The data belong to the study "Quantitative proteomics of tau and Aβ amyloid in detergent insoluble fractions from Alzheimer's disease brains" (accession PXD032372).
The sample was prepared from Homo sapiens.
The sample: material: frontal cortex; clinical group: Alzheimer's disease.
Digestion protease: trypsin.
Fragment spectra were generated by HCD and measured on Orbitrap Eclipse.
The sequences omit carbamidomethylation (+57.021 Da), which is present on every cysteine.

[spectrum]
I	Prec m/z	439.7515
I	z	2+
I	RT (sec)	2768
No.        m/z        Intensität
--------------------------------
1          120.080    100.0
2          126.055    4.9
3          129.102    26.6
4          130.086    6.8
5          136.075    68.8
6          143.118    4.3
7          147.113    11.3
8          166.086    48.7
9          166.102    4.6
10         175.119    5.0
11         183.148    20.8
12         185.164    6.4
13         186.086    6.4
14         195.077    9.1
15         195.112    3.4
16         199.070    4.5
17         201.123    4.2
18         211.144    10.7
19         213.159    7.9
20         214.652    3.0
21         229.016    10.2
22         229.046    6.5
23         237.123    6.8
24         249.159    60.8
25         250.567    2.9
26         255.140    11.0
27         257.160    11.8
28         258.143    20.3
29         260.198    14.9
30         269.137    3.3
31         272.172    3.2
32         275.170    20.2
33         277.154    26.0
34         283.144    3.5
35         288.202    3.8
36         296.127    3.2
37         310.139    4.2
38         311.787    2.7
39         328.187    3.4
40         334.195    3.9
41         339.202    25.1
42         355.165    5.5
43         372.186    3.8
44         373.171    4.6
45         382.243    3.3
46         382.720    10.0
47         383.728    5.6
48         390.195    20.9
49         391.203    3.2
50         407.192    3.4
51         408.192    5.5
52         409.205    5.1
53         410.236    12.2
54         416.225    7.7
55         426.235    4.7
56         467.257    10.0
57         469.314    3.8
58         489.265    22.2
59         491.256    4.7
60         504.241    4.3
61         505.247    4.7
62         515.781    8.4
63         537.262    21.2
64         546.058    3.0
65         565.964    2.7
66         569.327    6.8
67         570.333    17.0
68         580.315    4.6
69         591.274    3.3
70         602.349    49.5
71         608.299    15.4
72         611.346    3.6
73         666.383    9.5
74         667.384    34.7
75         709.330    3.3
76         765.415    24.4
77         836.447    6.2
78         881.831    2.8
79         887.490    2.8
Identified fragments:
* 136.075 = imm. Y
* 249.159 = a(2)+
* 602.349 = y(5)+
* 129.102 = y(1)-H2O+
* 277.154 = b(2)+
* 765.415 = y(6)+
* 489.265 = y(4)+
* 390.195 = y(3)+
* 258.143 = y(2)-NH3+
* 275.170 = y(2)+
* 257.160 = y(2)-H2O+
* 147.113 = y(1)+
* 130.086 = y(1)-NH3+
* 373.171 = y(3)-NH3+
* 372.186 = y(3)-H2O+
* 328.187 = int LVD
Interpretation: LYLVDQK 0.99
Elemental formula: C41H67N9O12
Intensity explained: 39%
Bond coverage: 6 of 6
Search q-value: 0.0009
From protein: Ectoderm-neural cortex protein 1 (ENC1, O14682)
Residues: 310-316
Taxon: Homo sapiens
Stretches of unproven order: none